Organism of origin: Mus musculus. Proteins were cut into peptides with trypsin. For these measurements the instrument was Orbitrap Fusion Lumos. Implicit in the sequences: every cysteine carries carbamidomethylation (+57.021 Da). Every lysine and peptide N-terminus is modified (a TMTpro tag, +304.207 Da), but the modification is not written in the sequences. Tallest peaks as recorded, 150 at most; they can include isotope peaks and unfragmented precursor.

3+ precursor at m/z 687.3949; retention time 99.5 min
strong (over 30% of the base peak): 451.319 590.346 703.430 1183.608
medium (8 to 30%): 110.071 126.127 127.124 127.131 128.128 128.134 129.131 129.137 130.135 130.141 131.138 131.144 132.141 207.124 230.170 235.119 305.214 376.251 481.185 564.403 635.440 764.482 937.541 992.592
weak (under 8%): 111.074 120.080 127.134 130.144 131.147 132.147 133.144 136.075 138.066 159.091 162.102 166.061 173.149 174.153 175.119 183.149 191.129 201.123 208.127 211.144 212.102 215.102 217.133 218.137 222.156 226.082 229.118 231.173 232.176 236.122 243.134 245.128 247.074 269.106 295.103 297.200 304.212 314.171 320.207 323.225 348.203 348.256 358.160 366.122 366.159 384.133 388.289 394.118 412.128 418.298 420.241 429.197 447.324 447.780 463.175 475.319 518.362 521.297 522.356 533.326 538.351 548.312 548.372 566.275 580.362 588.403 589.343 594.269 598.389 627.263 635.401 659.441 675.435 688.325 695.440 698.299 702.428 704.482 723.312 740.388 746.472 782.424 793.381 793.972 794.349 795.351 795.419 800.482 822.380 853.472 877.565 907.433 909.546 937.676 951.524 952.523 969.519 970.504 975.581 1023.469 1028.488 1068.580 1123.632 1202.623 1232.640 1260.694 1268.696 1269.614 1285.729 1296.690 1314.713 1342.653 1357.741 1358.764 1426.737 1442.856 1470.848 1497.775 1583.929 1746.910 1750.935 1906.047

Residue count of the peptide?
A total of 13 residues.

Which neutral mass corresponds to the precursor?
Computed: 2059.163 Da. Method: (m/z − 1.00728) × 3.

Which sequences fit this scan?
AVDIPHMDIEALK
Match probability: 99%

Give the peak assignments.
451.319 → y1
564.403 → y2
635.440 → y3
764.482 → y4
877.565 → y5
992.592 → y6
1123.632 → y7
1260.694 → y8
1357.741 → y9
376.251 → b1
475.319 → b2
590.346 → b3
703.430 → b4
800.482 → b5
937.541 → b6
1068.580 → b7
1183.608 → b8
1296.690 → b9
746.472 → y4-18
348.256 → a1
447.324 → a2
675.435 → a4
909.546 → a6
1268.696 → a9
183.149 → IP-28 internal
201.123 → DI-28 internal
207.124 → PH-28 internal
211.144 → IP internal
215.102 → VD internal
229.118 → DI internal
235.119 → PH internal
243.134 → IE internal
247.074 → MD internal
269.106 → HM internal
314.171 → IEA internal
348.203 → IPH internal
358.160 → DIE internal
366.159 → PHM internal
384.133 → HMD internal
429.197 → DIEA internal
481.185 → PHMD internal
594.269 → PHMDI internal
723.312 → PHMDIE internal
110.071 → imm H
305.214 → intact tag
126.127 → reporter
127.124 → reporter
127.131 → reporter
127.134 → reporter
128.128 → reporter
128.134 → reporter
129.131 → reporter
129.137 → reporter
130.135 → reporter
130.141 → reporter
130.144 → reporter
131.138 → reporter
131.144 → reporter
131.147 → reporter
132.141 → reporter
132.147 → reporter
133.144 → reporter
111.074 → imm H 13C
208.127 → PH-28 internal 13C
236.122 → PH internal 13C